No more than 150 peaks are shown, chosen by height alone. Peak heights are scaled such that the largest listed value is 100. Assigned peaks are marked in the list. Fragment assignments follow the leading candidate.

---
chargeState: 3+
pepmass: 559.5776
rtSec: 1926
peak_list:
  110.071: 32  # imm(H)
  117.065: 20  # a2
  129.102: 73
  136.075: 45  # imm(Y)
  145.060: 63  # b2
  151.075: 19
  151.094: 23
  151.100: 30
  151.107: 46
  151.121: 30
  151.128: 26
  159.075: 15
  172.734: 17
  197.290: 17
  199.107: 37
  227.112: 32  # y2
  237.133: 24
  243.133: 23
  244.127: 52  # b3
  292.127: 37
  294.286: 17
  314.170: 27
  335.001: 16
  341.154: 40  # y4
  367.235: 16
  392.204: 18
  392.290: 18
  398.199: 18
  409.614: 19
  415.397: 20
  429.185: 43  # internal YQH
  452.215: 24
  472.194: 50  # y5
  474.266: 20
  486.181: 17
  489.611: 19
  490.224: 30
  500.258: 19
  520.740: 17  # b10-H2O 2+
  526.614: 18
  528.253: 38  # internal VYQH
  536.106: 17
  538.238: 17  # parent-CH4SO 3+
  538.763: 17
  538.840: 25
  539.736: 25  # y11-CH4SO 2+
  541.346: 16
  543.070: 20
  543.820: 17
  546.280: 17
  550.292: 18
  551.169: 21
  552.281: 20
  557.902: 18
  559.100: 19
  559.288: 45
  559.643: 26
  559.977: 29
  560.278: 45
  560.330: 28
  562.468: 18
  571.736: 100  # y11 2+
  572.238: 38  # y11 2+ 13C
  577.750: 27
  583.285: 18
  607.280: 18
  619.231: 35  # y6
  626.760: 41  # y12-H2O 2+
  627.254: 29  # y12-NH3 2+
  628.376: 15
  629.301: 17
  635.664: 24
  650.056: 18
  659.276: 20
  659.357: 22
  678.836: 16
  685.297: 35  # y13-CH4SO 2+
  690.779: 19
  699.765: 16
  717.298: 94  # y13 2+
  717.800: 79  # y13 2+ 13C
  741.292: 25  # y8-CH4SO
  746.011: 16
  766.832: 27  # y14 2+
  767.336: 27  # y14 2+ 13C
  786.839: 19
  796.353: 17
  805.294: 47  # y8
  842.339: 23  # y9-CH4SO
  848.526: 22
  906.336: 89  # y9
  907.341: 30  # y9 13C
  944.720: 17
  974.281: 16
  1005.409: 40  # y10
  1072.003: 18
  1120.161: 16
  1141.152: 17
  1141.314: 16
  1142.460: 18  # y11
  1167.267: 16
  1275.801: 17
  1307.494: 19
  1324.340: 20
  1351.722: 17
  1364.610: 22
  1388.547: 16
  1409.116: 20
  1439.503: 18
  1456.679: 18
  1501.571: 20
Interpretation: SGVYQHVTGEM(+15.99)MGGHA
Confidence in the match: probable
Error: +1.6 ppm
Explained intensity: 42%
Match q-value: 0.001
Protein: Cathepsin B (CTSB, P07858)
Organism: Homo sapiens
Neutral mass: 1675.711 Da
Stretches of unproven order: S1-G2, Y4-Q5, G9-E10, H15-A16

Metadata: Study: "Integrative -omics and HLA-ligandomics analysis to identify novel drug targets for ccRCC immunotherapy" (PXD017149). The biological material was derived from Homo sapiens. HLA ligandomics of clear cell renal cell carcinoma tumors, paired non-tumor kidney tissue and benign tissues was used to find tumor-exclusive HLA-presented peptides. These were intersected with ccRCC-enriched pathway genes from transcriptomics to propose immunotherapy targets. Conditions of this sample: material: tumor tissue; clinical group: clear cell renal cell carcinoma; extract: HLA class II peptides (Tü39 and L243 immunoprecipitation). There was no protease digestion in this experiment. Instrument and fragmentation method: LTQ Orbitrap, HCD.